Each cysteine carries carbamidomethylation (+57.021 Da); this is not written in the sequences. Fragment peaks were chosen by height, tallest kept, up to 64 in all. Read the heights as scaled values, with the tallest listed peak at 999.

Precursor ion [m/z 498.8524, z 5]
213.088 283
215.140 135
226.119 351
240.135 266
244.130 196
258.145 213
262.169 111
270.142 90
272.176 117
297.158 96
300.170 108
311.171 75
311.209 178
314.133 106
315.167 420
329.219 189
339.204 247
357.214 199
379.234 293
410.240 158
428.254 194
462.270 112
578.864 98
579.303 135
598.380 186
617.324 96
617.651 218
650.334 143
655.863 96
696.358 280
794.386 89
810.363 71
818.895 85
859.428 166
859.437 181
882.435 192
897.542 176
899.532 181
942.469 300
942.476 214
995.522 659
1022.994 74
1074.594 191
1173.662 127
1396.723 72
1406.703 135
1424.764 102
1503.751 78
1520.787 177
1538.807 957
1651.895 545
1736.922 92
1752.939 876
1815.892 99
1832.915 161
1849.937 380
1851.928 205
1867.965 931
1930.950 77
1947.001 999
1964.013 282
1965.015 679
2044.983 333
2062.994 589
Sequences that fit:
1. IGSVAPDTINNHVK(+4.03)T(+79.97)CR(+6.02)EEQK(+4.03)	0.99
PTMs: a SILAC label on K14, phosphorylation on T15, a heavy SILAC label on R17 and a SILAC label on K21; Formula: C93[13C]6H159[2H]8N32O38PS; Calculated monoisotopic mass: 2489.2281 Da; Source protein: Nuclear receptor-binding protein (NRBP1, Q9UHY1); Species: Homo sapiens; Neutral mass: 2489.226 Da; Order taken from the database: I1-S3, P6-I9, N10-T15, C16-K21
Fragment annotation: {"859.437": "y6+", "818.895": "y12++", "2062.994": "y16+", "258.145": "b3+", "357.214": "b4+", "428.254": "b5+", "262.169": "y2-NH3+", "942.469": "y7-H3PO4+", "1074.594": "y8-H3PO4+", "1173.662": "y9-H3PO4+", "655.863": "y10-H3PO4++", "1424.764": "y11-H3PO4+", "1538.807": "y12-H3PO4+", "1651.895": "y13-H3PO4+", "1752.939": "y14-H3PO4+", "1832.915": "y14-H2O+", "1867.965": "y15-H3PO4+", "1965.015": "y16-H3PO4+", "2044.983": "y16-H2O+", "1022.994": "y16-H2O++", "240.135": "b3-H2O+", "339.204": "b4-H2O+", "410.240": "b5-H2O+", "329.219": "a4+", "213.088": "PD internal", "215.140": "TI internal", "226.119": "GSV-H2O internal", "244.130": "GSV internal", "314.133": "PDT internal", "315.167": "GSVA internal"}

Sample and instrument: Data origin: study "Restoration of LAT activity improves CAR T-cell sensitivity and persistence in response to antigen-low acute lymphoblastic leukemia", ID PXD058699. Sample species: Homo sapiens. Proteins were digested with trypsin. Run on Q Exactive HF-X. Charge deconvolution was applied to those fragments whose charge was readable.